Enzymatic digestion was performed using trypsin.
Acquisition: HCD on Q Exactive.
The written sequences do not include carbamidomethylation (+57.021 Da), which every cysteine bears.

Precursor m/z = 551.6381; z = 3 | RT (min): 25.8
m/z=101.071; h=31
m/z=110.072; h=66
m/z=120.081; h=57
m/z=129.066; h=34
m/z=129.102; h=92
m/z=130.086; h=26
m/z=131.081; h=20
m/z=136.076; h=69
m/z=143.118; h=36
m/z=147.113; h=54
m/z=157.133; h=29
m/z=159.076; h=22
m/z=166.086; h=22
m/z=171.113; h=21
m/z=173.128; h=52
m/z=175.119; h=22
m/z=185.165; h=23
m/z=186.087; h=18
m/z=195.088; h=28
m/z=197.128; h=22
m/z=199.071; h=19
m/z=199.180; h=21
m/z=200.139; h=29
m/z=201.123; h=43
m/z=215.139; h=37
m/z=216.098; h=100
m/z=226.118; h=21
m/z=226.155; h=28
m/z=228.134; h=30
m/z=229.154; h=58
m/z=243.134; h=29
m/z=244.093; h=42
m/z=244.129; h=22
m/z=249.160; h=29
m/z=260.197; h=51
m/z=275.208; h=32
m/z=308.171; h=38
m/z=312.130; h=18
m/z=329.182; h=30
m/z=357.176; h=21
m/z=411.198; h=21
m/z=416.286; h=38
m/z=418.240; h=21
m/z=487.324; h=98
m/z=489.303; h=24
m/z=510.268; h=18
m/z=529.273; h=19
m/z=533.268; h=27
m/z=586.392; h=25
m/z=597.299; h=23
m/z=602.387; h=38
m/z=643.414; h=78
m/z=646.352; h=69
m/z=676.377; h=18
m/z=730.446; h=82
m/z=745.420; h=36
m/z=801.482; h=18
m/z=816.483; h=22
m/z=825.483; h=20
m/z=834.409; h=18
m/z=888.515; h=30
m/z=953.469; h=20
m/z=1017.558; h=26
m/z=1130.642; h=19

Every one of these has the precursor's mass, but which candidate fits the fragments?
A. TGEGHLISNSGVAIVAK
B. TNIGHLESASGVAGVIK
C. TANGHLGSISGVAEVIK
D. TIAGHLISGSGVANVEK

Choice B (TNIGHLESASGVAGVIK). Looking at matched b and y ions, we get 2 for A, 13 for B, 2 for C and 2 for D.

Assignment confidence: 0.99
Fragment annotation: 110.072: immonium H, 129.102: y1-18, 130.086: y1-17, 147.113: y1, 199.071: b2-17, 216.098: b2, 226.118: int. SGV-18, 228.134: int. GVA, 244.129: int. SGV, 260.197: y2, 308.171: int. IGH, 329.182: b3, 416.286: y4, 487.324: y5, 586.392: y6, 643.414: y7, 730.446: y8, 801.482: y9, 834.409: b8-18, 888.515: y10, 1017.558: y11, 1130.642: y12